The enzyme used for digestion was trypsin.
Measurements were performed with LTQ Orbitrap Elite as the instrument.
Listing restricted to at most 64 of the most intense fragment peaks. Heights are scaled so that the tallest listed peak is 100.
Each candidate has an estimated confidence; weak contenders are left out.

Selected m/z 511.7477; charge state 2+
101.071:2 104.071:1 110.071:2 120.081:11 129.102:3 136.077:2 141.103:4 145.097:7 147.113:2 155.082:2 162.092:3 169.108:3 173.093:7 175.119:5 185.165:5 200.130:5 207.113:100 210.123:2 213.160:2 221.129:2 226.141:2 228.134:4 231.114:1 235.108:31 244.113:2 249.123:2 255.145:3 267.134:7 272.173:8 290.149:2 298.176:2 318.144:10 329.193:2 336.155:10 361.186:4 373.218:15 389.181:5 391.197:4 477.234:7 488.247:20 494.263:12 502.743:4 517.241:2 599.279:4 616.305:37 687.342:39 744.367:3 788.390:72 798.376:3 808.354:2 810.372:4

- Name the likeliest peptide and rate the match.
  SFTAQDTPR (99%)

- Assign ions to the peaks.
  101.071 [Imm-Q], 120.081 [Imm-F], 145.097 [internal-TA-CO], 155.082 [internal-TA-H2O], 173.093 [internal-TA], 175.119 [y1], 207.113 [a2], 221.129 [internal-FT-CO], 231.114 [internal-FT-H2O], 235.108 [b2], 249.123 [internal-FT], 255.145 [y2-NH3], 272.173 [y2], 318.144 [b3-H2O], 336.155 [b3], 373.218 [y3], 389.181 [b4-H2O], 488.247 [y4], 502.743 [prec-H2O^2], 517.241 [b5-H2O], 599.279 [y5-NH3], 616.305 [y5], 687.342 [y6], 788.390 [y7]

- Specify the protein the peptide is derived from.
  Uncharacterized protein (POCTA_138.1.T0030431, A0A8S1RZB4, Paramecium octaurelia), residues 7208 to 7216.

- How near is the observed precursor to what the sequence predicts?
  The calculated m/z comes out at 511.7487, for an error of -2.0 ppm.

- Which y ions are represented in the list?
  y1, y2, y3, y4, y5, y6 and y7.